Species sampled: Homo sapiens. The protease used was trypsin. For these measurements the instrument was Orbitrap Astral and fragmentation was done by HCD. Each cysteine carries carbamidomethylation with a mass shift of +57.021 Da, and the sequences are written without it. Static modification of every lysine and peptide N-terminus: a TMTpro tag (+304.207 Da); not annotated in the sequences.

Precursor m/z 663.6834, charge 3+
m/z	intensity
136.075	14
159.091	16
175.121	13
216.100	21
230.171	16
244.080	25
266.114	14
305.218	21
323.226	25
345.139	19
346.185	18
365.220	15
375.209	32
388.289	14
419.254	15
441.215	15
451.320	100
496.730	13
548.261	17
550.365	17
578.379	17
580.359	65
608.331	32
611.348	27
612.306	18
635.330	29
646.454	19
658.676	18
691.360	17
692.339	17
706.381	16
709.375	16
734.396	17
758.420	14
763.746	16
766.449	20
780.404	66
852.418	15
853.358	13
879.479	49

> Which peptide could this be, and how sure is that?
STDTAVTNEWEK
Estimated confidence: 0.99

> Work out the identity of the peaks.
[(451.32, "y1"), (780.40, "b5"), (580.36, "y2"), (879.48, "b6"), (375.21, "y3-NH3++"), (608.33, "b3"), (305.22, "intact tag"), (216.10, "TN internal"), (766.45, "y3"), (345.14, "TNE internal"), (691.36, "y9++"), (159.09, "imm W"), (709.38, "b4")]

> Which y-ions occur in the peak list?
y1, y2, y3 and y9.

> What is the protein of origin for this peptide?
Band 4.1-like protein 3 (EPB41L3, Q9Y2J2), residues 746 to 757.

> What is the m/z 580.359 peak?
What appears at m/z 580.359 is y2, namely the last 2 residues (EK), charge 1+.